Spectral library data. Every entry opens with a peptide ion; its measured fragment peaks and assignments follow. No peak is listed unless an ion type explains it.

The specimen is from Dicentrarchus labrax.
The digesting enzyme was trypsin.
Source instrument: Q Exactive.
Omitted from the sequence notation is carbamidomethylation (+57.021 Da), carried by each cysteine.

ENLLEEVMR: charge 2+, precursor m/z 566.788
	84.0450; 16 imm(E-H2O)
	86.0971; 100 imm(L/I)
	87.0558; 6 imm(N)
	102.0554; 11 a1
	104.0533; 4 imm(M)
	158.0925; 3 y1-NH3
	175.1190; 20 y1
	199.1807; 8 internal LL-CO
	201.1235; 23 internal EV-CO
	215.1393; 4 internal LE-CO
	216.0979; 3 a2
	226.0822; 21 b2-H2O
	227.0661; 3 b2-NH3
	227.1754; 5 internal LL
	229.1182; 11 internal EV
	243.1341; 6 internal LE
	244.0929; 36 b2
	259.0925; 4 internal EE
	289.1326; 7 y2-NH3
	306.1596; 8 y2
	339.1664; 18 b3-H2O
	340.1503; 4 b3-NH3
	357.1773; 8 b3
	405.2278; 13 y3
	452.2521; 3 b4-H2O
	534.2707; 28 y4
	645.3013; 10 y5-H2O
	663.3130; 61 y5
	776.3970; 35 y6
	889.4810; 13 y7
ID confidence: 99%

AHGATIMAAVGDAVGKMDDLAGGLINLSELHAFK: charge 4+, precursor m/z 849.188
	244.0930; 6 internal GDA
	266.1249; 16 b3
	272.1244; 6 internal VGD
	294.1812; 13 y2
	337.1621; 12 b4
	341.2190; 7 internal LIN
	365.2183; 20 y3
	377.1895; 11 b8 2+
	412.7086; 11 b9 2+
	420.2003; 8 b5-H2O
	438.2090; 10 b5
	462.2422; 9 b10 2+
	467.2252; 8 internal SELH
	502.2773; 32 y4
	533.2842; 12 b6-H2O
	548.2670; 8 b12 2+
	551.2930; 24 b6
	586.3287; 6 y10 2+
	615.3616; 22 y5
	682.3330; 22 b7
	744.4059; 13 y6
	753.3707; 38 b8
	824.4085; 66 b9
	831.4359; 77 y7
	906.4238; 28 b19 2+
	923.4770; 29 b10
	944.5247; 36 y8
	1041.5387; 16 y9-NH3
	1055.5055; 18 b23 2+
	1058.5635; 100 y9
	1095.5282; 9 b12
	1112.0502; 7 b24 2+
	1166.5623; 17 b13
	1171.6479; 42 y10
	1236.1361; 9 y24 2+
	1265.6305; 22 b14
	1322.6647; 7 b15
	1398.7743; 20 y13
	1469.8120; 6 y14
ID confidence: 99%